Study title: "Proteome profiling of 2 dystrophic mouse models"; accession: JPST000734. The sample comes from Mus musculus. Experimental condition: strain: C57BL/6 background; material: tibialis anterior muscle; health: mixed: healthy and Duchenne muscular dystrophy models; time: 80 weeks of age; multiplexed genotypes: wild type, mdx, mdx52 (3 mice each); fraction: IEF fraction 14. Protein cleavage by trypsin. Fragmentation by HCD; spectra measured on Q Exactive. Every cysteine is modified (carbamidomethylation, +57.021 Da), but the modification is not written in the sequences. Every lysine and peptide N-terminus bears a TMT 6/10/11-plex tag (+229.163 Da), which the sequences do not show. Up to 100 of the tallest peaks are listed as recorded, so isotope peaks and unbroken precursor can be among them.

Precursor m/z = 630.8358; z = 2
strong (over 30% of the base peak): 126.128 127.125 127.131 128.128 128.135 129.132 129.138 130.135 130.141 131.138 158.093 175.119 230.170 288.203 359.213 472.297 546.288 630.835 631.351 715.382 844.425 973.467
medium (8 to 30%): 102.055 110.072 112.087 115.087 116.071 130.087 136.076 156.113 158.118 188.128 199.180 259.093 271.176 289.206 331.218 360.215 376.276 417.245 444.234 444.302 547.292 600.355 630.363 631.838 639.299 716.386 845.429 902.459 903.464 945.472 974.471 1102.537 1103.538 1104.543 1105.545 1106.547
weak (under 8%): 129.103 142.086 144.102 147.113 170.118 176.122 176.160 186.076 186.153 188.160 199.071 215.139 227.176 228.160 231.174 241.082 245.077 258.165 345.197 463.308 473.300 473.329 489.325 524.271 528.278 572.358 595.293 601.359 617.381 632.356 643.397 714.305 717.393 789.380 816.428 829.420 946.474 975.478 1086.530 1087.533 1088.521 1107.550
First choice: EIQDEELR 99%
Modified residues: only the fixed ones | Molecular formula: C50[13C]4H90N13[15N]O20 | Calculated monoisotopic mass: 1259.6560 Da | Precursor mass error: +0.8 ppm | Intensity explained: 75% | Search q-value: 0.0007 | Precursor neutral mass: 1259.657 Da | Residues the ladder does not order: none
Fragment assignments: 288.203 y2+, 175.119 y1+, 130.135 reporter ion, 230.170 tag ion, 715.382 b4+, 359.213 b1+, 127.125 reporter ion, 129.138 reporter ion, 130.141 reporter ion, 129.132 reporter ion, 127.131 reporter ion, 126.128 reporter ion, 630.835 prec++, 128.128 reporter ion, 546.288 y4+, 128.135 reporter ion, 472.297 b2+, 973.467 b6+, 844.425 b5+, 158.093 y1-NH3+, 131.138 reporter ion, 331.218 a1+, 600.355 b3+, 716.386 b4+ isotope, 271.176 y2-NH3+, 547.292 y4+ isotope, 902.459 y7+, 289.206 y2+ isotope, 974.471 b6+ isotope, 102.055 Imm-E, 417.245 y3+, 903.464 y7+ isotope, 945.472 a6+, 112.087 Imm-R-NH3, 845.429 b5+ isotope, 360.215 b1+ isotope, 444.302 a2+, 259.093 int EE, 816.428 a5+, 245.077 int DE, 572.358 a3+, 946.474 a6+ isotope, 241.082 int EE-H2O, 176.122 y1+ isotope, 789.380 y6+, 601.359 b3+ isotope, 528.278 y4-H2O+, 717.393 b4+ 2nd isotope, 473.300 b2+ isotope, 975.478 b6+ 2nd isotope, 231.174 tag ion isotope